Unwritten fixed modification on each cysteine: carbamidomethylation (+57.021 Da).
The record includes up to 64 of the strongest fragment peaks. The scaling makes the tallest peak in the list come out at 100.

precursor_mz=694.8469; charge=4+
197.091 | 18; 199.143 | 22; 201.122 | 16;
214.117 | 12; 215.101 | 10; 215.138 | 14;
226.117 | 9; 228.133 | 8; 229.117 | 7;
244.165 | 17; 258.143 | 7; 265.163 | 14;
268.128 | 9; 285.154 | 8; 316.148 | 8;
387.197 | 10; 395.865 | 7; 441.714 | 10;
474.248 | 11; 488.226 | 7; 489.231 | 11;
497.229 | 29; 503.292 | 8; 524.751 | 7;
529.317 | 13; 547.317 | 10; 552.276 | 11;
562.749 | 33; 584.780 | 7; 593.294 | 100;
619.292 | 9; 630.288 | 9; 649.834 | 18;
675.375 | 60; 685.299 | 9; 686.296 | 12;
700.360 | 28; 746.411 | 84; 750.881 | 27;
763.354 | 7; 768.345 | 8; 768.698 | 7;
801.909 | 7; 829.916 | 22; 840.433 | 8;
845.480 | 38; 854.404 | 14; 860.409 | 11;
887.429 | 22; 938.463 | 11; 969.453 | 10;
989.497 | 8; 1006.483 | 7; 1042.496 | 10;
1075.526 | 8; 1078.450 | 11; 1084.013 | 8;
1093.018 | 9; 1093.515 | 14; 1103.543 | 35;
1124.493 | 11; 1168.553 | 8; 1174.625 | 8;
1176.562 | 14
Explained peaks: y4 at 529.32, y4++ at 265.16, y6++ +ED at 387.20, y8++ +SD at 488.23, y10++ +PI at 593.29, y10+++ at 395.87, y11++ +L at 649.83, y12++ +T at 700.36, y13++ +T at 750.88, y15++ +GT at 829.92, y16++ +N(deam) at 887.43, y18++ +FY at 1042.50, y19++ +T at 1093.02, b2 +VV at 199.14, b8 at 840.43, y10-NH3 at 1168.55, y10-NH3++ at 584.78, y19-H2O++ at 1084.01, b12-NH3++ at 630.29, internal-VNA at 285.15, internal-ISD at 316.15, y19++ 13C at 1093.52
Likeliest peptide: VVNAAHTFYN(deam)GTTTLPISDEDRTPR
Estimated probability: 0.99
Modifications: deamidation on N10
Chemical formula: C120H186N34O42
Calculated mass: 2775.3464 Da
From protein: GMP synthase [glutamine-hydrolyzing] (GMPS, A0A671YCN0)
Observed mass: 2775.358 Da

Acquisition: This one is from Sparus aurata. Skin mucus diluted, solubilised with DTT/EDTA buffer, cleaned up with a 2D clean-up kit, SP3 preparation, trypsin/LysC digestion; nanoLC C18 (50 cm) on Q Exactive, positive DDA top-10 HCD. Experimental condition: material: skin mucus; treatment: hypoxia. Protein cleavage by trypsin. MS instrument: Q Exactive.